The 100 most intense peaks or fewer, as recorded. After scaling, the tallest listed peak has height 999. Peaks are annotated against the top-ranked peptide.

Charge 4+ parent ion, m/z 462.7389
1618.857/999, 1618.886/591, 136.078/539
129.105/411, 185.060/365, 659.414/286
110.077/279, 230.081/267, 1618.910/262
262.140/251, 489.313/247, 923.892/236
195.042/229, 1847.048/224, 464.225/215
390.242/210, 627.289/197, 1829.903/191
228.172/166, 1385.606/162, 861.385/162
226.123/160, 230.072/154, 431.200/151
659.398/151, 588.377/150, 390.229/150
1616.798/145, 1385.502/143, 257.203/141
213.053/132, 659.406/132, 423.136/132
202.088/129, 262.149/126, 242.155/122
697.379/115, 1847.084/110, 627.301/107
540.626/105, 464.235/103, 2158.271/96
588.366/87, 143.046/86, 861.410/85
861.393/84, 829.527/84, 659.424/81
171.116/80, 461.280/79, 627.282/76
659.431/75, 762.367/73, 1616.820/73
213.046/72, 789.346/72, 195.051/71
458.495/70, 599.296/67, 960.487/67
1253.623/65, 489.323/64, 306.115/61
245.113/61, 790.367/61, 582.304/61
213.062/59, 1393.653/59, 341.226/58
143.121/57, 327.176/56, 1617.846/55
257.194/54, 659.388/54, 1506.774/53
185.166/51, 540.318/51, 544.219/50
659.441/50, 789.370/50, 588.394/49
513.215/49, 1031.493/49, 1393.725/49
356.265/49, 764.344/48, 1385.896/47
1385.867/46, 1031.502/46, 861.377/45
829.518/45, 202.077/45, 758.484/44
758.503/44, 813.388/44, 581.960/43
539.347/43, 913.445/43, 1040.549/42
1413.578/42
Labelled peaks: 262.140 y2, 390.229 y3, 489.313 y4, 588.377 y5, 659.406 y6, 758.484 y7, 829.518 y8, 1393.725 y12, 697.379 y12^2+, 1618.857 y14, 230.081 b2, 245.113 y2-NH3, 213.053 b2-NH3, 202.077 a2, 458.495 precursor-NH3^4+, 242.155 AVA internal, 356.265 VKK internal, 464.225 PQTH internal, 627.289 PQTHY internal, 136.078 imm(Y)
Ranked matches:
* DNPQTHYYAVAVVKKD (99%)
Mods: none
Formula: C83H126N22O26
Monoisotopic mass: 1846.9214 Da
Precursor mass error: +2.8 ppm
Bond coverage: 9 of 15
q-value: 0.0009
From protein: Serotransferrin (TF, Q29443)
Position in protein: 107-122
Species: Bos taurus
Observed mass: 1846.926 Da

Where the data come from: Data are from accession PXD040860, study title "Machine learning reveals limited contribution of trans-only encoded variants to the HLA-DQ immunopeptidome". This sample is of Homo sapiens origin. The sample: run type: fraction series; strain: IHW09100; material: HLA-homozygous B lymphoblastoid cells; medium: RPMI with 15% fetal bovine serum and sodium pyruvate; extract: HLA-DQ-bound peptides (SPVL3 antibody affinity eluate); fraction: RP-HPLC fraction 19. The spectra come from peptides that were not subjected to protease digestion. Instrument of acquisition: TripleTOF 5600.